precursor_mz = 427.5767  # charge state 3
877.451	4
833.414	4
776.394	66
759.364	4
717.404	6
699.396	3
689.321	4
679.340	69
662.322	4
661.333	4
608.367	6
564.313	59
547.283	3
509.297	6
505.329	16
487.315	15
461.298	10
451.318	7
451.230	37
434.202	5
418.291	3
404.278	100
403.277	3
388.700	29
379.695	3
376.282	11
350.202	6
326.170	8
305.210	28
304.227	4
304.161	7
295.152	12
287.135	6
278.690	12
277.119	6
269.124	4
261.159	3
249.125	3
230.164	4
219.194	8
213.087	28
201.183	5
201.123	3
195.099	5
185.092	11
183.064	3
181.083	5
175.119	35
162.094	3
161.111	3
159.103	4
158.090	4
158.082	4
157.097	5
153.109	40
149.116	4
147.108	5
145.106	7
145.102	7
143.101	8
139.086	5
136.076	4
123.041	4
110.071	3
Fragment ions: y1 +R at 175.119 | y2 +E at 304.161 | y3 +F at 451.230 | y4 +L at 564.313 | y5 +D at 679.340 | y6 +P at 776.394 | y6++ at 388.700 | b1 +[iTRAQ8plex]-V at 404.278 | b2 +T at 505.329 | b4 +PD at 717.404 | y1-NH3 at 158.090 | y2-NH3 at 287.135 | y3-NH3 at 434.202 | y4-NH3 at 547.283 | y5-H2O at 661.333 | y6-NH3 at 759.364 | y6-H2O++ at 379.695 | b2-H2O at 487.315 | b4-H2O at 699.396 | a1 at 376.282 | PD-CO internal at 185.092 | PD internal at 213.087 | FE-CO internal at 249.125 | LF internal at 261.159 | FE internal at 277.119 | PDL internal at 326.170 | tag ion at 305.210
Putative IDs:
* [iTRAQ8plex]-VTPDLFER (prob. 99%)
Monoisotopic mass: 1279.7079 Da | Matched intensity: 71% | Backbone bonds with an ion: 7 of 7 | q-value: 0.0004 | Protein match: Uncharacterized protein (PHATRDRAFT_50598, B7GEM5) | Protein's organism: Phaeodactylum tricornutum | Precursor neutral mass: 1279.708 Da

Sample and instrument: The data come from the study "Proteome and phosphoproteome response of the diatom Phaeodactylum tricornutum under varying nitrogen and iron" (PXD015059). The sample was taken from Phaeodactylum tricornutum. Trypsin digestion, iTRAQ 8-plex labelling, fractionation, IMAC phosphopeptide enrichment for phospho runs, LC-MS/MS on LTQ Orbitrap Velos or Velos Pro. Conditions of this sample: material: cells. Digestion enzyme: trypsin. Instrument: LTQ Orbitrap Velos.